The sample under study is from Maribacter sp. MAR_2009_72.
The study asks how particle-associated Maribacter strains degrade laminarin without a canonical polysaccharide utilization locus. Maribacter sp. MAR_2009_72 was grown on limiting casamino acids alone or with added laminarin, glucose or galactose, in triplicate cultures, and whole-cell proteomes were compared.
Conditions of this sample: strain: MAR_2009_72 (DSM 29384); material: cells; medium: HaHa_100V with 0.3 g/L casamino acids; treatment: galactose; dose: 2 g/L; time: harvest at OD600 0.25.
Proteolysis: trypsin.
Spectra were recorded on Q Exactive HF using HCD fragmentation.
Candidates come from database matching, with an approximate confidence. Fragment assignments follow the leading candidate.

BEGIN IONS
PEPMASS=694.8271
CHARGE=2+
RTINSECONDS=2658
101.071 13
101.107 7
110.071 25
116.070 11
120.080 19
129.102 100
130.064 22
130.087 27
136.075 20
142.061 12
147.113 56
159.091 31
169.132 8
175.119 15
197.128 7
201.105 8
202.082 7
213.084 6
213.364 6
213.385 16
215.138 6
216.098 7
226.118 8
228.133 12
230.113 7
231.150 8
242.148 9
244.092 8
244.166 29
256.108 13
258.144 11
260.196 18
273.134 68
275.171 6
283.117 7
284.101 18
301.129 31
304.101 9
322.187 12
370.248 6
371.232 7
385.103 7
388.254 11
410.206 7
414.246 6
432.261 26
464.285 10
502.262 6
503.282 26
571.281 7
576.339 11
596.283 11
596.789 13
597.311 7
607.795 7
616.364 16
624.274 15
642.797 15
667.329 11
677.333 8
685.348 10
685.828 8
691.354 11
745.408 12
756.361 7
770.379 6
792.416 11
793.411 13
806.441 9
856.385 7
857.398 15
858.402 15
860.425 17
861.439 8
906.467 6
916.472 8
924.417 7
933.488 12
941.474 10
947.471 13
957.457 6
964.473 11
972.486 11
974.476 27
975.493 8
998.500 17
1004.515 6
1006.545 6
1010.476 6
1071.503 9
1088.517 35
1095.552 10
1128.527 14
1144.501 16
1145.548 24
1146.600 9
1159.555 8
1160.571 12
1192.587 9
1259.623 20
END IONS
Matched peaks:
147.113 → y1 +K
260.196 → y2 +I
388.254 → y3 +Q
503.282 → y4 +D
616.364 → y5 +I
745.408 → y6 +E
860.425 → y7 +D
974.476 → y8 +N
1088.517 → y9 +N
301.129 → b2 +NW
129.102 → y1-18
130.087 → y1-17
371.232 → y3-17
957.457 → y8-17
283.117 → b2-18
284.101 → b2-17
273.134 → a2
101.071 → imm Q
101.107 → imm K
159.091 → imm W
Sequences that fit: {"NWNNDEIDQIK": 0.99}
Molecular formula: C59H89N17O22
Theoretical neutral mass: 1387.6368 Da
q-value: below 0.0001
Measured neutral mass: 1387.640 Da